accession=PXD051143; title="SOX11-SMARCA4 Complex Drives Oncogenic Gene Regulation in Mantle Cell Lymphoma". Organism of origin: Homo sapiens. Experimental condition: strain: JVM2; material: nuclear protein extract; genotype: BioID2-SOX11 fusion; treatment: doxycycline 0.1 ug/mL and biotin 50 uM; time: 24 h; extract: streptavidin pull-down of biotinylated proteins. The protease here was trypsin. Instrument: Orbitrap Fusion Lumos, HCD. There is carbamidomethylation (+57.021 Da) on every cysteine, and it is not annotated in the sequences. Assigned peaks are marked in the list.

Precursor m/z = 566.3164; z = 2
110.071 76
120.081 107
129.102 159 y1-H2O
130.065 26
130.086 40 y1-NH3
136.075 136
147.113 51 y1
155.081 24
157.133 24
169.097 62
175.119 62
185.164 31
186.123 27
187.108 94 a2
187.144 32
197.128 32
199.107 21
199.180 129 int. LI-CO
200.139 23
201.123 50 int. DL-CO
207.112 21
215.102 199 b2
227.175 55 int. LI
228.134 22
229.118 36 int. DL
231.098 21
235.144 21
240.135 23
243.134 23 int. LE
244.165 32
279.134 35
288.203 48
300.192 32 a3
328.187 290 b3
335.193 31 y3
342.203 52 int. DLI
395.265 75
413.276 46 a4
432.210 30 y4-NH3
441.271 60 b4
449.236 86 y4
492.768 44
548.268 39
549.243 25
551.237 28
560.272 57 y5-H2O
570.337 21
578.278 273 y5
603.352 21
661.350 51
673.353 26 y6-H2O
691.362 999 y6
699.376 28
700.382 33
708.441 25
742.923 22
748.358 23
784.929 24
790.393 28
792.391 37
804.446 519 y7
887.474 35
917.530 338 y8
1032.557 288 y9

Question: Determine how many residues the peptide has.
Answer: Residues: 10.

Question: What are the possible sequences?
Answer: VDLILENTSK
Confidence: almost certain, 99%